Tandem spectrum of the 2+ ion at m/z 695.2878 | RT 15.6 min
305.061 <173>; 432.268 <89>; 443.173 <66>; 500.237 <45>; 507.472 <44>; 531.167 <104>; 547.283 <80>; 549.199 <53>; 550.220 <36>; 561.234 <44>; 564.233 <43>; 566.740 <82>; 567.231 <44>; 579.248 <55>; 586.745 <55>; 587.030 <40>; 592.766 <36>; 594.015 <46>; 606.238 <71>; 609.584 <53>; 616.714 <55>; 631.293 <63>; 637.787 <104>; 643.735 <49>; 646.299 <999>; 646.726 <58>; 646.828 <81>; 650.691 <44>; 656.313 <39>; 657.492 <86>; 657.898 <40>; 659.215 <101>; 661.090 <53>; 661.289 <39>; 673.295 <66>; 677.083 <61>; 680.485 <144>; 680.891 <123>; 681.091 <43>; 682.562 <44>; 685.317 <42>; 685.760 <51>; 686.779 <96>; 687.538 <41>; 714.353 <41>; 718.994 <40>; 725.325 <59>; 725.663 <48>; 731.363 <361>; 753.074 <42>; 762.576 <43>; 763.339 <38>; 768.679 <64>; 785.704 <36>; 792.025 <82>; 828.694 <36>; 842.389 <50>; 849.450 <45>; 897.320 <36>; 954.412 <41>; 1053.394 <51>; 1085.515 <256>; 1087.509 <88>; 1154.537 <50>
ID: no confident match
Neutral mass: 1388.561 Da

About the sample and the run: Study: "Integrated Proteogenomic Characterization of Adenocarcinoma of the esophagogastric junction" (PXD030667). Species of origin: Homo sapiens. The digesting enzyme was trypsin. The mass spectrometer used for acquisition was autoflex.